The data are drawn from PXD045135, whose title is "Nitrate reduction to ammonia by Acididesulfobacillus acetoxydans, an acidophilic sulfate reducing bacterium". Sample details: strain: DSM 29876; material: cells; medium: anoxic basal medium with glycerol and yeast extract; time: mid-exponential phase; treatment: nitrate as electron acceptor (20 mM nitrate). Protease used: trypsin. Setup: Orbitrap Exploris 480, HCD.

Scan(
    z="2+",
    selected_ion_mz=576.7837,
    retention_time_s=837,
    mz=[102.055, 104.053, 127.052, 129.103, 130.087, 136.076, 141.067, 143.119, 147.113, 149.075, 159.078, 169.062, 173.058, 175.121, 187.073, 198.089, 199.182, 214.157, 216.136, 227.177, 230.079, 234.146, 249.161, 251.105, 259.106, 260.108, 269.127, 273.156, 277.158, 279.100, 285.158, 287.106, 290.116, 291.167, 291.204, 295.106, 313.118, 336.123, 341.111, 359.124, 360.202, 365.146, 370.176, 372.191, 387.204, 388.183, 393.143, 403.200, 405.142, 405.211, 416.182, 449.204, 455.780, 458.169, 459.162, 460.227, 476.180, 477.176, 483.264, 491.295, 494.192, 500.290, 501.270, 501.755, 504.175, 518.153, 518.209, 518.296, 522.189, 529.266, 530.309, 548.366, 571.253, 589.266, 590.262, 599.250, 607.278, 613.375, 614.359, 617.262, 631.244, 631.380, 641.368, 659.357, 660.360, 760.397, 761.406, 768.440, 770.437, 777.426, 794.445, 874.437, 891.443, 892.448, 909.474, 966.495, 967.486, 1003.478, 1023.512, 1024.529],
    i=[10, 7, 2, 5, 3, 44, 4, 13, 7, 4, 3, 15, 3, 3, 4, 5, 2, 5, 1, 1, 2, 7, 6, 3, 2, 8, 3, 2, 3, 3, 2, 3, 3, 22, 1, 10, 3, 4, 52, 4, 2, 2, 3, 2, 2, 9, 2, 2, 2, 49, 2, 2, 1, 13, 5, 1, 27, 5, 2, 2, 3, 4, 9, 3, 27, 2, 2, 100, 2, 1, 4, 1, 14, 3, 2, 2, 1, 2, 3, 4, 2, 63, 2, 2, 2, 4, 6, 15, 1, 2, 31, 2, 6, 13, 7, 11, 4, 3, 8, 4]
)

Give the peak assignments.
147.113 [y1] | 234.146 [y2] | 291.167 [y3] | 405.211 [y4] | 518.296 [y5] | 631.380 [y6] | 794.445 [y7] | 909.474 [y8] | 966.495 [y9] | 1023.512 [y10] | 187.073 [b2] | 359.124 [b4] | 522.189 [b5] | 129.103 [y1-H2O] | 130.087 [y1-NH3] | 216.136 [y2-H2O] | 273.156 [y3-H2O] | 387.204 [y4-H2O] | 388.183 [y4-NH3] | 500.290 [y5-H2O] | 501.270 [y5-NH3] | 613.375 [y6-H2O] | 614.359 [y6-NH3] | 892.448 [y8-NH3] | 169.062 [b2-H2O] | 341.111 [b4-H2O] | 504.175 [b5-H2O] | 617.262 [b6-H2O] | 102.055 [a1] | 159.078 [a2] | 494.192 [a5] | 173.058 [internal-GD] | 199.182 [internal-II-CO] | 227.177 [internal-II] | 230.079 [internal-GGD] | 249.161 [internal-YI-CO] | 251.105 [internal-DY-CO] | 259.106 [internal-NGS] | 277.158 [internal-YI] | 279.100 [internal-DY] | 285.158 [internal-ING] | 336.123 [internal-GDY] | 372.191 [internal-INGS] | 393.143 [internal-GGDY] | 449.204 [internal-GDYI] | 136.076 [imm(Y)]

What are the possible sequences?
#1 EGGDYIINGSK (high, 99%)
Likely interfering peptide: MQMTEGIANR (2+), giving 175.121 [y1] | 260.108 [b2] | 360.202 [y3] | 530.309 [y5] | 760.397 [y7] | 891.443 [y8]